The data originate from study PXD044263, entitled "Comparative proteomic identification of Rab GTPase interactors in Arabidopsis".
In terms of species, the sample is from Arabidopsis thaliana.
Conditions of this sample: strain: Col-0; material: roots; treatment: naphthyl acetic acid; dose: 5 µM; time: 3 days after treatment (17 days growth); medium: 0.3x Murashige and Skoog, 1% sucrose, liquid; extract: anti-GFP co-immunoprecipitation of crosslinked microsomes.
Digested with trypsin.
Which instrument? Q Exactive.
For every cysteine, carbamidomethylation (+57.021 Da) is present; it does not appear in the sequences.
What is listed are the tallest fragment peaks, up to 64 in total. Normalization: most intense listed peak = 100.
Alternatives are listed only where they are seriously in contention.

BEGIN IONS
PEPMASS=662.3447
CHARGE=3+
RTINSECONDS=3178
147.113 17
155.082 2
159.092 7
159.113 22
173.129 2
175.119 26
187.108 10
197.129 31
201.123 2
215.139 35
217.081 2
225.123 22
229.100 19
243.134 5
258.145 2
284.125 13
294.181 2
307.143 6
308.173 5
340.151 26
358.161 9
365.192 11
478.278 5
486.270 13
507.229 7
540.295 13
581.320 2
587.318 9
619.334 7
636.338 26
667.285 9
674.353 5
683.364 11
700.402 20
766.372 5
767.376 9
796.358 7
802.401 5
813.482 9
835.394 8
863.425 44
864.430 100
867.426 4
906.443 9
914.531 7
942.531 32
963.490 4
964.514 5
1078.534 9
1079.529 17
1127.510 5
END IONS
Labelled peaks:
m/z 147.113: y1 +K
m/z 507.229: y4 +CAE
m/z 835.394: y7 +SQI
m/z 906.443: y8 +A
m/z 486.270: b4
m/z 587.318: b5 +T
m/z 700.402: b6 +I
m/z 813.482: b7 +L
m/z 942.531: b8 +E
m/z 540.295: b9^2 +H
m/z 619.334: b11^2 +AS
m/z 683.364: b12^2 +Q
m/z 258.145: y2-H2O
m/z 674.353: b12-H2O^2
m/z 914.531: a8
Leading candidate: RITDTILEHASQICAEK
Est. probability: 99%
Modified residues: only the fixed ones
Precursor mass error: +3.8 ppm
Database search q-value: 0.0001
Order not shown by the fragments: R1-D4, C14-E16